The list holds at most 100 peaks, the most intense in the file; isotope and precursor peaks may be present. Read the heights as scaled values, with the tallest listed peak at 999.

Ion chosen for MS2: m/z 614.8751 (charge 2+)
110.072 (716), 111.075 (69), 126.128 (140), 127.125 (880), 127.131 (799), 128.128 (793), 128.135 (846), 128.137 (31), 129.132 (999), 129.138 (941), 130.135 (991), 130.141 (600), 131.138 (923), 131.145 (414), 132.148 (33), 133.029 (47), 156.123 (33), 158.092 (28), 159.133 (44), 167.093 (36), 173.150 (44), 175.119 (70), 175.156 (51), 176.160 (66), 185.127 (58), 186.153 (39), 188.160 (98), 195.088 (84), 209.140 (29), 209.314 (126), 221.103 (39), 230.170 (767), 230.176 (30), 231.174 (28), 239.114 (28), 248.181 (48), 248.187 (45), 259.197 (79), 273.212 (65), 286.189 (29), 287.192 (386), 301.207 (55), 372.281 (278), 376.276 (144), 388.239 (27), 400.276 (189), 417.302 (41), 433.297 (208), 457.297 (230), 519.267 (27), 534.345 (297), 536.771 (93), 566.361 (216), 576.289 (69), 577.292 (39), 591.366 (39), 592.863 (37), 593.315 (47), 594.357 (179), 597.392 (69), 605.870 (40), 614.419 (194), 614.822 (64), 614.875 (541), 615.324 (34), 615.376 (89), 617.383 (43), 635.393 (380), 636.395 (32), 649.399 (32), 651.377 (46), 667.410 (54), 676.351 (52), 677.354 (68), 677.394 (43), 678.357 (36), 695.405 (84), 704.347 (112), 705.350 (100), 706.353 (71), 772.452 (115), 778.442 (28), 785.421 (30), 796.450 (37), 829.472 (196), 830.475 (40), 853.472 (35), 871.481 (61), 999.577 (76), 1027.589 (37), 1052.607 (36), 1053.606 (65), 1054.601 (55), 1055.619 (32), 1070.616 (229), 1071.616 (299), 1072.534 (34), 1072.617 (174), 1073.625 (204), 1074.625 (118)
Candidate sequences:
  [TMT6plex]-GIGHTTGK[TMT6plex]: highly likely, 90%
Modifications: a TMT 6/10/11-plex tag on the N-terminus and a TMT 6/10/11-plex tag on K8; Monoisotopic mass: 1227.7341 Da; Precursor neutral mass: 1227.736 Da; Order not fixed by the main ion series: none
Assigned peaks:
| m/z | ion |
|---|---|
| 129.132 | reporter ion |
| 130.135 | reporter ion |
| 129.138 | reporter ion |
| 131.138 | reporter ion |
| 127.125 | reporter ion |
| 128.135 | reporter ion |
| 127.131 | reporter ion |
| 128.128 | reporter ion |
| 230.170 | whole tag |
| 110.072 | imm H |
| 130.141 | reporter ion |
| 614.875 | precursor^2 |
| 131.145 | reporter ion |
| 287.192 | b1 |
| 635.393 | y4 |
| 534.345 | y3 |
| 372.281 | a2 |
| 457.297 | b3 |
| 566.361 | a4 |
| 433.297 | y2 |
| 829.472 | y6 |
| 400.276 | b2 |
| 594.357 | b4 |
| 376.276 | y1 |
| 126.128 | reporter ion |
| 772.452 | y5 |
| 615.376 | precursor^2 M+1 |
| 695.405 | b5 |
| 195.088 | internal GH |
| 259.197 | a1 |
| 111.075 | imm H M+1 |
| 667.410 | a5 |
| 677.394 | b5-H2O |
| 617.383 | y4-H2O |
| 830.475 | y6 M+1 |
| 605.870 | precursor-H2O^2 |
| 221.103 | internal HT-H2O |
| 796.450 | b6 |
| 167.093 | internal GH-CO |
| 853.472 | b7 |
| 132.148 | reporter ion M+1 |
| 636.395 | y4 M+1 |
| 128.137 | reporter ion |
| 231.174 | whole tag M+1 |
| 778.442 | b6-H2O |
| 239.114 | internal HT |

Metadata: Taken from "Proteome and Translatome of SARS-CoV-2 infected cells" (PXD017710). Source species: Homo sapiens. For digestion, trypsin was used. The fragmentation method was HCD, and the measurements were made on Q Exactive HF.